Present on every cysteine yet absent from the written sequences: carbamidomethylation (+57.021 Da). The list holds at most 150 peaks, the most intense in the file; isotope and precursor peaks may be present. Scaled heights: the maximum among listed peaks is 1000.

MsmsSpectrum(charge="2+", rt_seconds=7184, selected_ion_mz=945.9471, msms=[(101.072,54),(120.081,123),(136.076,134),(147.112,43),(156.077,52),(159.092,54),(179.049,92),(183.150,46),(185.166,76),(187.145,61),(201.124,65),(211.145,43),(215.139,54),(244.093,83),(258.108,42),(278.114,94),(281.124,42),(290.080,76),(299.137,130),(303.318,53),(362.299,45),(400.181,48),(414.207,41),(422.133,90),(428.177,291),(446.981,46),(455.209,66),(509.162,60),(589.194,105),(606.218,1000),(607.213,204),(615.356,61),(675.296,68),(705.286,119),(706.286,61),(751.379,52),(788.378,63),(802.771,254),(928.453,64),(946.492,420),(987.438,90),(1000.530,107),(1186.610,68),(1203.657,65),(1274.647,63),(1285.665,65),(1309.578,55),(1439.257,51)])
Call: VILDTGSSNLWVPSNEC
Chance of being right: 90%
Alternatives: none close
Formula: C81H127N21O29S; Intensity explained: 48%; Bonds covered: 6 of 16; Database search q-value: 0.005
Fragment ions: y1 179.049 | y3 422.133 | y4 509.162 | y5 606.218 | y6 705.286 | b10 1000.530 | b11 1186.610 | y2-18 290.080 | y5-17 589.194 | a2 185.166 | internal NE 244.093 | internal PSN-18 281.124 | internal PSN 299.137 | internal PSNE 428.177 | Imm-W 159.092 | y6 isotope 706.286

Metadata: Proteins were proteolysed with trypsin. The technique used to fragment the peptides was HCD.